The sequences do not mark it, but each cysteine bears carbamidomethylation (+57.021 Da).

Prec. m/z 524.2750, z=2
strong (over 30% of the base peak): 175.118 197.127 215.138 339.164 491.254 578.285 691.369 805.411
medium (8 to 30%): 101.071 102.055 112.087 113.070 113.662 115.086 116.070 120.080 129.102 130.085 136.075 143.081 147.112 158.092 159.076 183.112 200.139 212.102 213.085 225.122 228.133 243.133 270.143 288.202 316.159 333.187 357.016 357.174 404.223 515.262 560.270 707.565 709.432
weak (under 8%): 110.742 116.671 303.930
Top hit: ELNLSSASAR
Match probability: 99%
PTMs: none | Elemental formula: C42H74N14O17 | Error: -0.2 ppm | Species: Brugia malayi | Order not fixed by the main ion series: E1-L2, S8-A9
Peak identities: 578.29 = y_6, 215.14 = a_2, 175.12 = y_1, 491.25 = y_5, 691.37 = y_7, 805.41 = y_8, 339.16 = b_3-H2O, 243.13 = b_2, 225.12 = b_2-H2O, 357.17 = b_3, 404.22 = y_4, 158.09 = y_1-NH3, 333.19 = y_3, 102.06 = a_1, 200.14 = internal LN-CO, 228.13 = internal LN, 316.16 = y_3-NH3, 159.08 = internal SA, 112.09 = immonium R-NH3, 515.26 = precursor-H2O²⁺, 560.27 = y_6-H2O

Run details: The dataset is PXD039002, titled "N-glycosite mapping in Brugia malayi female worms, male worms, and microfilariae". Sample from Brugia malayi. Experimental condition: material: whole worms; time: adult male; treatment: PNGase F deglycosylation in 18O water; extract: total tryptic peptides (no enrichment). The proteins underwent trypsin digestion. MS/MS acquired on Q Exactive.